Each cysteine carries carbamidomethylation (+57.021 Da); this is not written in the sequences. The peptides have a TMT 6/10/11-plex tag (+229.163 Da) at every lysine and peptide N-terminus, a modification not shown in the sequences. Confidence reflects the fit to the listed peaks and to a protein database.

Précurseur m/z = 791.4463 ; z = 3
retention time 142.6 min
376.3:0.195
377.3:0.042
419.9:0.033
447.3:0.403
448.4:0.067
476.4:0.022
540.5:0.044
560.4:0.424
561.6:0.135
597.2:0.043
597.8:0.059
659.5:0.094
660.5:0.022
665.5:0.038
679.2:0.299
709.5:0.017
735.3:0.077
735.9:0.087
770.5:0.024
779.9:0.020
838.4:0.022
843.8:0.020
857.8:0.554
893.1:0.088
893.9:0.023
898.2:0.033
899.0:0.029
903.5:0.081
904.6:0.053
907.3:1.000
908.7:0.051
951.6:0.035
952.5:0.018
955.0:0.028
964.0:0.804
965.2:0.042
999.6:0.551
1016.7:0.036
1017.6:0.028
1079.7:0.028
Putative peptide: THLQEIQNYLDEVLAK (0.99)
Chemical formula: C101[13C]8H176N24[15N]2O32 | Mass error: +0.7 ppm | Matched intensity: 79% | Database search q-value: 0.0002 | Precursor neutral mass: 2371.317 Da
Identified fragments:
376.3	y1
447.3	y2
560.4	y3
659.5	y4
903.5	y6
1016.7	y7
709.5	b4
838.4	b5
419.9	b5 2+
951.6	b6
476.4	b6 2+
1079.7	b7
540.5	b7 2+
679.2	b9 2+
857.8	b12 2+
907.3	b13 2+
964.0	b14 2+
770.5	y5-H2O
377.3	y1 isotope
448.4	y2 isotope
561.6	y3 isotope
660.5	y4 isotope
904.6	y6 isotope
952.5	b6 isotope
1017.6	y7 isotope

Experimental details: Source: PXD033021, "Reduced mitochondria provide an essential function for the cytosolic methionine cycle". The material is from Paratrimastix pyriformis. Conditions of this sample: material: cells; tmt channels: differential centrifugation subcellular fractions (LOPIT). The proteins had been digested by trypsin. The measurements used Orbitrap Fusion as the mass spectrometer and CID for fragmentation. Expect fragment mass errors of up to 0.5 m/z.